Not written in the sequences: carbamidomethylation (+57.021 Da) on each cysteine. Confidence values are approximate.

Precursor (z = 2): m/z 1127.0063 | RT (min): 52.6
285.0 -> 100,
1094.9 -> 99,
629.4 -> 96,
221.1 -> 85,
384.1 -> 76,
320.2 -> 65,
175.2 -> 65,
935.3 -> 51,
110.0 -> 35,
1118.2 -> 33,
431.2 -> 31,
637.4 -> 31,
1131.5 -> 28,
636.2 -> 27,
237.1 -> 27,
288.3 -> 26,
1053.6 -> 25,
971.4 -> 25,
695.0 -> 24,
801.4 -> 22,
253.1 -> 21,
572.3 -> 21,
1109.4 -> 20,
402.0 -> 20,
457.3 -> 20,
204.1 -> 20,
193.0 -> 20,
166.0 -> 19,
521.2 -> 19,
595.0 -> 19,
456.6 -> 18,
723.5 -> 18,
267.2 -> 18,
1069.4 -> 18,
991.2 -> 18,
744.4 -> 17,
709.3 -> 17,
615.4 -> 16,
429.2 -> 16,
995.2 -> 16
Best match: M[Oxidation]HVHDENNECGIGDVVE[Methyl]IR
Confidence: probable, 85%
Alternative assignments: anything else [unlikely, 15%]
Formula: C91H145N29O34S2 | Monoisotopic mass: 2251.9950 Da | Mass error: +1.3 ppm | Explained intensity: 50% | Bonds covered: 13 of 18 | Precursor neutral mass: 2251.998 Da | Residues the ladder does not order: E6-E9, G11-I12
Fragment assignments:
285.0 -> 100 <b2>,
1094.9 -> 99 <unassigned>,
629.4 -> 96 <y5>,
221.1 -> 85 <unassigned>,
384.1 -> 76 <b3>,
320.2 -> 65 <unassigned>,
175.2 -> 65 <y1>,
935.3 -> 51 <y16^2>,
110.0 -> 35 <imm H>,
1118.2 -> 33 <parent-H2O^2>,
431.2 -> 31 <y3>,
637.4 -> 31 <unassigned>,
1131.5 -> 28 <y10>,
636.2 -> 27 <b5>,
237.1 -> 27 <unassigned>,
288.3 -> 26 <y2>,
1053.6 -> 25 <y18^2>,
971.4 -> 25 <y9>,
695.0 -> 24 <unassigned>,
801.4 -> 22 <y7>,
253.1 -> 21 <unassigned>,
572.3 -> 21 <unassigned>,
1109.4 -> 20 <unassigned>,
402.0 -> 20 <unassigned>,
457.3 -> 20 <unassigned>,
204.1 -> 20 <unassigned>,
193.0 -> 20 <unassigned>,
166.0 -> 19 <unassigned>,
521.2 -> 19 <b4>,
595.0 -> 19 <unassigned>,
456.6 -> 18 <unassigned>,
723.5 -> 18 <unassigned>,
267.2 -> 18 <unassigned>,
1069.4 -> 18 <unassigned>,
991.2 -> 18 <unassigned>,
744.4 -> 17 <y6>,
709.3 -> 17 <unassigned>,
615.4 -> 16 <unassigned>,
429.2 -> 16 <unassigned>,
995.2 -> 16 <unassigned>

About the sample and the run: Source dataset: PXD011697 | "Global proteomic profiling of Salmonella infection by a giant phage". The biological source of the sample is Salmonella phage SPN3US. Recorded for this sample: material: cells; medium: M9CA medium with glucose. The digest was prepared with trypsin. Instrument for these spectra: Orbitrap Fusion Lumos. Fragments were measured at unit resolution, so match them within 0.5 m/z.